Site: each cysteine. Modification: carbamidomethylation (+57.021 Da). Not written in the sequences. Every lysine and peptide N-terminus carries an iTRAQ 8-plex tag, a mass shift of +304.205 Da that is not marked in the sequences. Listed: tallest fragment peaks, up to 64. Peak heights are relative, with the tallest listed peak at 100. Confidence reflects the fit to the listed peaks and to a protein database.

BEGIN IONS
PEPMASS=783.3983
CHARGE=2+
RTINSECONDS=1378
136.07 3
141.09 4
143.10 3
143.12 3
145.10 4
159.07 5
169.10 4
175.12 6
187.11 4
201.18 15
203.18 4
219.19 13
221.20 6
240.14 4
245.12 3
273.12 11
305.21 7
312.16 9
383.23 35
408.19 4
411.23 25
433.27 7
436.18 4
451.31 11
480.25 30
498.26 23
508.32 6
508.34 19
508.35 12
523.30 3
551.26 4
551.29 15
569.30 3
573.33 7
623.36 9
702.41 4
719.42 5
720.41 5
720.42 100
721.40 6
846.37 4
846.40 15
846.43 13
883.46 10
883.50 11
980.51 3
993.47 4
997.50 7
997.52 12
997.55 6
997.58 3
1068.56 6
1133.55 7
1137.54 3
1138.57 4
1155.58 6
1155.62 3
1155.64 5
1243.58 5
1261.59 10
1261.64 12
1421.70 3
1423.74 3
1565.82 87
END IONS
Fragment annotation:
175.12 → y_1
305.21 → whole tag
433.27 → b_1
573.33 → y_5
993.47 → b_6
Best candidate: QGAWMDEVVAR
Confidence in the match: 90%
Next best: nothing close
Modified residues: only the fixed ones; Calculated monoisotopic mass: 1564.7975 Da; Error: -9.8 ppm; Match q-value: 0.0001; Neutral mass: 1564.782 Da; Residues whose order the peaks leave open: G2-D6, E7-A10

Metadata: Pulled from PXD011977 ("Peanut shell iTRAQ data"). The sample was sourced from Arachis hypogaea. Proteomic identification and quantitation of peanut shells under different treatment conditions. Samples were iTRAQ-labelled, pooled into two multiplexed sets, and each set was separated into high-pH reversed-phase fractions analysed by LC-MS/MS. Sample details: run type: fraction series; material: shell; extract: high-pH reversed-phase peptide fraction; itraq channels: mixed treatment conditions. The protease here was trypsin. Spectra from TripleTOF 5600.